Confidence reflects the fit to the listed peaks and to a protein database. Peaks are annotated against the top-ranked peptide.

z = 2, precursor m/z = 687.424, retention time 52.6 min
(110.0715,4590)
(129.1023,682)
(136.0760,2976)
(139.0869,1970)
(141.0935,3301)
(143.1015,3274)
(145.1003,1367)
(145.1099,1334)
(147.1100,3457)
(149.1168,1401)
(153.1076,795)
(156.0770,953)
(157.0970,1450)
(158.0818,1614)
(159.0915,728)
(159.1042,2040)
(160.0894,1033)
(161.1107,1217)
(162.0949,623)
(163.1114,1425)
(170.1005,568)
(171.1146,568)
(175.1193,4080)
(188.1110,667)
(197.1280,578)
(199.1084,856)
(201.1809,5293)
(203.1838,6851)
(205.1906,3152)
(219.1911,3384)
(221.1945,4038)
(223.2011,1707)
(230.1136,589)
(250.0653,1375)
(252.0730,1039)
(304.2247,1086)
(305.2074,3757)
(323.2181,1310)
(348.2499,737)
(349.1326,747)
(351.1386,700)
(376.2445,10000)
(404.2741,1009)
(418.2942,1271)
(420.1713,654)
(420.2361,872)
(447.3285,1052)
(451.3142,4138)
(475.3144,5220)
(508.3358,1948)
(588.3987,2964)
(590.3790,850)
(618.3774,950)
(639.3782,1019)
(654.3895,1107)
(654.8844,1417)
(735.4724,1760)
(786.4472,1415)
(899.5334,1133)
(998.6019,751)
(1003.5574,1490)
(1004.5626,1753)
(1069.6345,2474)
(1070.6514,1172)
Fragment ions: 451.3142 y1 +K(itraq8) | 508.3358 y2 +G | 639.3782 y3 +M | 786.4472 y4 +F | 899.5334 y5 +L | 998.6019 y6 +V | 376.2445 b1 +(itraq8)-A | 475.3144 b2 +V | 588.3987 b3 +L | 735.4724 b4 +F | 348.2499 a1 | 447.3285 a2
Leading candidate: (itraq8)-AVLFMGK(itraq8) - 99%
Modifications: an iTRAQ 8-plex tag on the N-terminus and an iTRAQ 8-plex tag on K7
Calculated mass: 1372.8362 Da
Stretches of unproven order: none

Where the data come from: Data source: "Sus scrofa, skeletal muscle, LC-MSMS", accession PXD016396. This sample is of Sus scrofa domesticus origin. Sample details: run type: fraction series; strain: Duroc x Landrace x Large White crossbred; material: longissimus dorsi skeletal muscle; multiplexed diets: control (1.31% lysine), lysine deficiency (0.83% lysine), lysine rescue, pooled reference; fraction: 10. The peptides come from proteins digested with trypsin. Measured on Orbitrap Fusion (HCD).